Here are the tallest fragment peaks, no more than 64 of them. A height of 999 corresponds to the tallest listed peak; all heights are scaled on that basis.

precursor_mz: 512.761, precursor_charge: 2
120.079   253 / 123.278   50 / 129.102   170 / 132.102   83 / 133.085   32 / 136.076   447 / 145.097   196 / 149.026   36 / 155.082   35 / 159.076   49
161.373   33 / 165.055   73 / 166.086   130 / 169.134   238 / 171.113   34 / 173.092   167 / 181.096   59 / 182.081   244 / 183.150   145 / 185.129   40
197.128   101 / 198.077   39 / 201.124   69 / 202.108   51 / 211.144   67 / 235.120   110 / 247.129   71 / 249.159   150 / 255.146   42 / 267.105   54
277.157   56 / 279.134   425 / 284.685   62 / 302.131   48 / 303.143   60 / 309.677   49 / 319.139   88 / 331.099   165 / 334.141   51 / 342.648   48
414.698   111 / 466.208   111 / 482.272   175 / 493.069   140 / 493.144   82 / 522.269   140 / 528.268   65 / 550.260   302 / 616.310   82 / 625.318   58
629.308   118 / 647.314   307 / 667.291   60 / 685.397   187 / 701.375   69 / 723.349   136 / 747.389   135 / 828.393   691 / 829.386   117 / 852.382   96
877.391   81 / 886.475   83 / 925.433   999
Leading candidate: VPPDLSHPY
Match probability: 0.99
PTMs: none
Elemental formula: C48H69N11O14
Backbone bonds with an ion: 4 of 8
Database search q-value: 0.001
Source protein: Hamartin (TSC1, Q92574)
Position in protein: 365-373
Organism: Homo sapiens
Identified fragments: 182.08 is y1, 279.13 is y2, 616.31 is y5, 828.39 is y7, 414.70 is y7^2, 197.13 is b2, 169.13 is a2, 550.26 is int. PDLSH, 647.31 is int. PPDLSH, 136.08 is imm. Y

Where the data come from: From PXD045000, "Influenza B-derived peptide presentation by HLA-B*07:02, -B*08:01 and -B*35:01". Material from Homo sapiens was analysed. The sample: strain: C1R.B*35:01; material: B-lymphoblastoid cells; genotype: transfected with HLA-B*35:01; treatment: uninfected; extract: HLA class I peptides immunopurified with W6/32 antibody; fraction: pool 4. The peptides were not produced by a protease digestion step. Measurements were performed with Q Exactive as the instrument.